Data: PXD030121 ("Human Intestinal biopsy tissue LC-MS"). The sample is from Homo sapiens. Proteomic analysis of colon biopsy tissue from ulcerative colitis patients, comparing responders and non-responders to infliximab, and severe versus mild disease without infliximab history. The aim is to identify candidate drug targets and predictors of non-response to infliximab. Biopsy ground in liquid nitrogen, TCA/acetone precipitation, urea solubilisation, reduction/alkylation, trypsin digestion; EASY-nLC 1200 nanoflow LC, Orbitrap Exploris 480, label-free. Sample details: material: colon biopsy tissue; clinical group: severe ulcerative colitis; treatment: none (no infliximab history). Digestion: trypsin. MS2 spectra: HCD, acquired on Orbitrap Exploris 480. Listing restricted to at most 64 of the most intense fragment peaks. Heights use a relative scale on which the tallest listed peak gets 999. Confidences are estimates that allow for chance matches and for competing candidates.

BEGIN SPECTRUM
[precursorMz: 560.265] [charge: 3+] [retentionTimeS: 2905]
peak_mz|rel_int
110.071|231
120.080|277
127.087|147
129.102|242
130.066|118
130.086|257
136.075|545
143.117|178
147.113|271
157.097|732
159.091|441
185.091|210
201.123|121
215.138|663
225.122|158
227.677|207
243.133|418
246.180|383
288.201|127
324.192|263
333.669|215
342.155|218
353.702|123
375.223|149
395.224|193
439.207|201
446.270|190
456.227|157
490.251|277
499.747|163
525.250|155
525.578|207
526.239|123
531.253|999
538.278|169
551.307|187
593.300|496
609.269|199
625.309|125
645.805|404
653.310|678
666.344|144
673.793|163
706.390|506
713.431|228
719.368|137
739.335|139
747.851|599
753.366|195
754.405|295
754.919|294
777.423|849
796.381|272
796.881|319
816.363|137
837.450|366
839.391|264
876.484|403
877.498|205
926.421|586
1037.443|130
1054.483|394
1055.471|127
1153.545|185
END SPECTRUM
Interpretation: SPGFHVQSWYDEVK
Est. probability: 0.99
Not ruled out: -
Modifications: none | Elemental formula: C78H107N19O23 | Matched intensity: 54% | Bonds covered: 12 of 13 | Source protein: Cysteine-rich secretory protein LCCL domain-containing 2 (CRISPLD2, Q9H0B8) | Measured neutral mass: 1677.773 Da | Order taken from the database: G3-F4
Assignments: 531.253: y13+++ | 157.097: a2+ | 653.310: y5+ | 747.851: y12++ | 926.421: y7+ | 136.075: Y immonium | 159.091: W immonium | 645.805: y10++ | 1054.483: y8+ | 246.180: y2+ | 796.881: y13++ isotope | 120.080: F immonium | 490.251: y4+ | 796.381: y13++ | 147.113: y1+ | 839.391: y6+ | 130.086: y1-NH3+ | 129.102: y1-H2O+ | 110.071: H immonium | 342.155: int(GFH) | 185.091: b2+ | 439.207: int(PGFH) | 753.366: b7+ | 1153.545: y9+ | 538.278: int(PGFHV) | 375.223: y3+ | 739.335: y12-NH3++ | 1037.443: y8-NH3+ | 625.309: b6+ | 526.239: b5+